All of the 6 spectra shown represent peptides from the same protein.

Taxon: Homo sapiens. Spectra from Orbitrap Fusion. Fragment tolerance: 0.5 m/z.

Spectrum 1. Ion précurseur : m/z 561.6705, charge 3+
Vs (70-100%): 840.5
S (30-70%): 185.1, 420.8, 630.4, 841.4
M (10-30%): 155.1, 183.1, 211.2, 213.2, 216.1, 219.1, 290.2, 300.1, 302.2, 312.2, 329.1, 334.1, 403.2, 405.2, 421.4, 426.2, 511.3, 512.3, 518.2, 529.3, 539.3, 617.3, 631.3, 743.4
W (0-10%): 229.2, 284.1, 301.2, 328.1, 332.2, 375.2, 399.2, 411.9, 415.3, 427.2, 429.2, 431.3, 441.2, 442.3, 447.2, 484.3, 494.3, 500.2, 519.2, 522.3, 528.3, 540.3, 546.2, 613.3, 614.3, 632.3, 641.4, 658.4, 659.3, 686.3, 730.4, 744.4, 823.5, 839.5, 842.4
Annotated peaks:
- y1 +K[Label:13C(6)15N(2)], 155.1
- y2 +F, 302.2
- y3 +L, 415.3
- y4 +N, 529.3
- y5 +T, 630.4
- y6 +L, 743.4
- y7 +P, 840.5
- y7++, 420.8
- b2 +LV, 213.2
- b4 +LD, 441.2
- b5 +A, 512.3
- b6 +F, 659.3
- b7 +A, 730.4
- y2-H2O, 284.1
- y4-H2O, 511.3
- y7-NH3, 823.5
- y7-H2O++, 411.9
- b5-H2O, 494.3
- b6-H2O, 641.4
- a2, 185.1
- y5 iso1, 631.3
- y6 iso1, 744.4
- y7 iso1, 841.4
Peptide call: LVLDAFALPLTNLFK[Label:13C(6)15N(2)]
Certainty: confident

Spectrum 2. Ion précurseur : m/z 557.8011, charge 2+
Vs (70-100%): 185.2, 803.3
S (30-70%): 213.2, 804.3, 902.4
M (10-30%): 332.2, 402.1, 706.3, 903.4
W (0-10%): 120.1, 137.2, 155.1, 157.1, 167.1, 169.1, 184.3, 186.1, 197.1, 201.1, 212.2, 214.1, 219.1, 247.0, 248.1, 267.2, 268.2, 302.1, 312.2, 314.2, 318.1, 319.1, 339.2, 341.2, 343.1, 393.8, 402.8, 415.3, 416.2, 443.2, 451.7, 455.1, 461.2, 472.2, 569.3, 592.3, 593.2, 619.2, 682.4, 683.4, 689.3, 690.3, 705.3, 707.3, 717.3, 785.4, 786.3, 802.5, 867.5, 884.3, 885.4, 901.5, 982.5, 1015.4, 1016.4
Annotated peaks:
- y2 +FR[Label:13C(6)15N(4)], 332.2
- y3 +E, 461.2
- y4 +M, 592.3
- y5 +N, 706.3
- y6 +P, 803.3
- y6++, 402.1
- y7 +V, 902.4
- y7++, 451.7
- y8 +I, 1015.4
- b2 +VI, 213.2
- b3 +V, 312.2
- y1-H2O, 167.1
- y2-H2O, 314.2
- y5-NH3, 689.3
- y6-H2O, 785.4
- y7-H2O, 884.3
- a2 or y1, 185.2
- Imm-F, 120.1
- y4 iso1, 593.2
- y5-NH3 iso1, 690.3
- y5 iso1, 707.3
- y6 iso1, 804.3
- y7 iso1, 903.4
- y8 iso1, 1016.4
Peptide call: VIVPNMEFR[Label:13C(6)15N(4)]
Certainty: confident

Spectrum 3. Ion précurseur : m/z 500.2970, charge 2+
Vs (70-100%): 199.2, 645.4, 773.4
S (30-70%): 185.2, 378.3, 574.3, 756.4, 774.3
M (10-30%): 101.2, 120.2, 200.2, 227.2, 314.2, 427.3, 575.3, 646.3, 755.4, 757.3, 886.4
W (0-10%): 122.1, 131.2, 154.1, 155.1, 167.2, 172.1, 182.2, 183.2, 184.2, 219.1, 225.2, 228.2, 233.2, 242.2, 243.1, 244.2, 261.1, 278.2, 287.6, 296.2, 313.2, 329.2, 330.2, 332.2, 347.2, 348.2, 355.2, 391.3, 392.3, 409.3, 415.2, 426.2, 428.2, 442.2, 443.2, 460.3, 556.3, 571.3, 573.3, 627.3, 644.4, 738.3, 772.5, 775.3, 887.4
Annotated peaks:
- y1 +R[Label:13C(6)15N(4)], 185.2
- y2 +E, 314.2
- y3 +L, 427.3
- y4 +F, 574.3
- y5 +A, 645.4
- y6 +Q, 773.4
- y7 +L, 886.4
- b2 +LL, 227.2
- b3 +Q, 355.2
- b4 +A, 426.2
- b5 +F, 573.3
- y1-H2O, 167.2
- y2-H2O, 296.2
- y5-H2O, 627.3
- y6-H2O, 755.4
- y6-NH3, 756.4
- y6-H2O++, 378.3
- a2, 199.2
- b4-NH3 or y3-H2O, 409.3
- Imm-F, 120.2
- y3 iso1, 428.2
- y4 iso1, 575.3
- y5 iso1, 646.3
- y6-NH3 iso1, 757.3
- y6 iso1, 774.3
- y7 iso1, 887.4
Peptide call: LLQAFLER[Label:13C(6)15N(4)]
Certainty: confident

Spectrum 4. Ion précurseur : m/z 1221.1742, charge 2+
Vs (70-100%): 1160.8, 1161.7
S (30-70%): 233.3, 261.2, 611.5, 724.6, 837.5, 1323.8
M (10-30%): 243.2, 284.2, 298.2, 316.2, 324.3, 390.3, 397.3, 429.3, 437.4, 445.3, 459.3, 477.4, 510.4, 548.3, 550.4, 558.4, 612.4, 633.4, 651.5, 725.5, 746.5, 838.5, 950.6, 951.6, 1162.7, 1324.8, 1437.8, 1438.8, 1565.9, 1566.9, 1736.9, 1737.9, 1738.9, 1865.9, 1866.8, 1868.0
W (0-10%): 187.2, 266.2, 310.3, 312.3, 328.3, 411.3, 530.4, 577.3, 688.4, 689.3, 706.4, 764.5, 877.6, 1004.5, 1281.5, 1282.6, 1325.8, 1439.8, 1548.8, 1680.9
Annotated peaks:
- y2 +EK[Label:13C(6)15N(2)], 284.2
- y3 +L, 397.3
- y4 +L, 510.4
- y5 +T, 611.5
- y6 +L, 724.6
- y7 +L, 837.5
- y8 +L, 950.6
- y10 +PL, 1160.8
- y11 +Y, 1323.8
- y12 +N, 1437.8
- y13 +Q, 1565.9
- y15 +GN, 1736.9
- b2 +FL, 261.2
- b3 +E, 390.3
- b4 +S, 477.4
- b9, 1004.5
- b11 +NY, 1281.5
- y2-H2O, 266.2
- y6-H2O, 706.4
- y13-NH3, 1548.8
- b2-H2O, 243.2
- b4-H2O, 459.3
- b5-H2O, 558.4
- b6-NH3, 688.4
- a2, 233.3
- a5, 548.3
- y5 iso1, 612.4
- y6 iso1, 725.5
- y7 iso1, 838.5
- y8 iso1, 951.6
- y10 iso1, 1161.7
- b11 iso1, 1282.6
- y11 iso1, 1324.8
- y12 iso1, 1438.8
- y13 iso1, 1566.9
- y15 iso1, 1737.9
Peptide call: FLESVEGNQNYPLLLLTLLEK[Label:13C(6)15N(2)]
Certainty: confident

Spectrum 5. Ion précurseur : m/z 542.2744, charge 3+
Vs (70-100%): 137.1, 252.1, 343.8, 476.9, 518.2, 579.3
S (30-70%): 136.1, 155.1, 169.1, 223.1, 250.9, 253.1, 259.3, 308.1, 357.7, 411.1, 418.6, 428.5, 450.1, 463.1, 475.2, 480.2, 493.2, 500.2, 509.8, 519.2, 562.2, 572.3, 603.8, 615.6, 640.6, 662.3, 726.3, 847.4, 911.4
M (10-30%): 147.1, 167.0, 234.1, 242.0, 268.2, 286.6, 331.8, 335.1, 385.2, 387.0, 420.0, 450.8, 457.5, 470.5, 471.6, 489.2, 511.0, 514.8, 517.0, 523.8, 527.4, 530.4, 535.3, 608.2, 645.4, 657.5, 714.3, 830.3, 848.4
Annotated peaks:
- y1 +K[Label:13C(6)15N(2)], 155.1
- y2 +P, 252.1
- y4 +NN, 480.2
- y5 +V, 579.3
- y6 +M[Oxidation], 726.3
- y8 +GQ, 911.4
- b4, 518.2
- b5++ +P, 308.1
- b6 +V, 714.3
- b6++, 357.7
- b8++ +GQ, 450.1
- b9++ +M[Oxidation], 523.8
- y1-H2O, 137.1
- y2-H2O, 234.1
- b3-H2O, 385.2
- b4-H2O, 500.2
- b9-H2O++, 514.8
Peptide call: K[Label:13C(6)15N(2)]EHDPVGQM[Oxidation]VNNPK[Label:13C(6)15N(2)]
Certainty: confident

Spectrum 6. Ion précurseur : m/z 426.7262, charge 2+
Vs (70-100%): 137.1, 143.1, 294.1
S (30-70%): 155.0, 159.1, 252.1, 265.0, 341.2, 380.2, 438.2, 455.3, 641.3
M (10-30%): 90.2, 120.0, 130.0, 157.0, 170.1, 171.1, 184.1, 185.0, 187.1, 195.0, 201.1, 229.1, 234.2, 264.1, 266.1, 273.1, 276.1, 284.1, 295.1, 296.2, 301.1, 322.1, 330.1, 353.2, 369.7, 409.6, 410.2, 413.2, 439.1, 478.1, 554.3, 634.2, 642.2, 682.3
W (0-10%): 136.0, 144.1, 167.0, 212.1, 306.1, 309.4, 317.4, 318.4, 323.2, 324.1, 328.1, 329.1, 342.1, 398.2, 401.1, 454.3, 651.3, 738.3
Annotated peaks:
- y1 +K[Label:13C(6)15N(2)], 155.0
- y2 +W, 341.2
- y3 +N, 455.3
- y4 +V, 554.3
- y5 +S, 641.3
- y6 +P, 738.3
- y6++, 369.7
- b2 +NP, 212.1
- b4 +SV, 398.2
- y1-H2O, 137.1
- y2-NH3, 324.1
- y3-NH3, 438.2
- b2-NH3, 195.0
- a2, 184.1
- Imm-W, 159.1
- y3-NH3 iso1, 439.1
- y5 iso1, 642.2
Peptide call: NPSVNWK[Label:13C(6)15N(2)]
Certainty: confident

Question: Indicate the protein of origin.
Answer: Exportin-2 (CSE1L, P55060).

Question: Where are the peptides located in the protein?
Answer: FLESVEGNQNYPLLLLTLLEK (32-52), LVLDAFALPLTNLFK (175-189), VIVPNMEFR (347-355), NPSVNWK (419-425), LLQAFLER (707-714), KEHDPVGQMVNNPK (912-925).

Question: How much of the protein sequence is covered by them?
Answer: Residues covered: 74; residues in the protein: 971; coverage: 8%.